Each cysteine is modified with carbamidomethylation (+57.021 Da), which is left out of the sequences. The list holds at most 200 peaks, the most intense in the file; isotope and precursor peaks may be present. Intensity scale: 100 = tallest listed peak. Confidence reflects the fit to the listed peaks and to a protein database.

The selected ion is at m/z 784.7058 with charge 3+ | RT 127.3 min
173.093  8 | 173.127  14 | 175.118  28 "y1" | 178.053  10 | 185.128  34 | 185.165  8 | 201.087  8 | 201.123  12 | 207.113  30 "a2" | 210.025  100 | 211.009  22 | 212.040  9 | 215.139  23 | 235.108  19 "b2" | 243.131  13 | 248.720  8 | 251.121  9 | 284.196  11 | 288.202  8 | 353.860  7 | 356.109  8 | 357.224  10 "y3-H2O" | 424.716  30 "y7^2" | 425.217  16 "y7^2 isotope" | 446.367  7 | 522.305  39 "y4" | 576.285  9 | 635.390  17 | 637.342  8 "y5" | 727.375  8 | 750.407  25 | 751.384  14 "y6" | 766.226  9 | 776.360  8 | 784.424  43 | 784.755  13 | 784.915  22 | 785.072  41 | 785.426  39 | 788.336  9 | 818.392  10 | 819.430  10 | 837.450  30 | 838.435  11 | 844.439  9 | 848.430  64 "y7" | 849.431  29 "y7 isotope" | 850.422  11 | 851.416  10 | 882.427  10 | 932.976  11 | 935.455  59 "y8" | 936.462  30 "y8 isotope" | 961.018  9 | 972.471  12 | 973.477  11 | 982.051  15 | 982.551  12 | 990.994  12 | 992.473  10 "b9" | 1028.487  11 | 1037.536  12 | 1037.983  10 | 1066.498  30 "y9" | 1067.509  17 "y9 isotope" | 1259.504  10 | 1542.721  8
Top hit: YASIEKNGEFFMSPNDFVTR (probable, 90%)
Molecular formula: C106H154N26O33S; Calculated mass: 2351.0892 Da; Share of listed intensity explained: 35%; Bond coverage: 9 of 19; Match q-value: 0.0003; Source protein: Electrogenic aspartate/glutamate antiporter SLC25A13, mitochondrial (SLC25A13, Q9UJS0); Measured neutral mass: 2351.096 Da; Stretches of unproven order: Y1-A2, S3-E9, F17-T19

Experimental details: Organisms in this study: Homo sapiens and Mus musculus. Digested with trypsin. Tandem mass spectra were obtained on Q Exactive.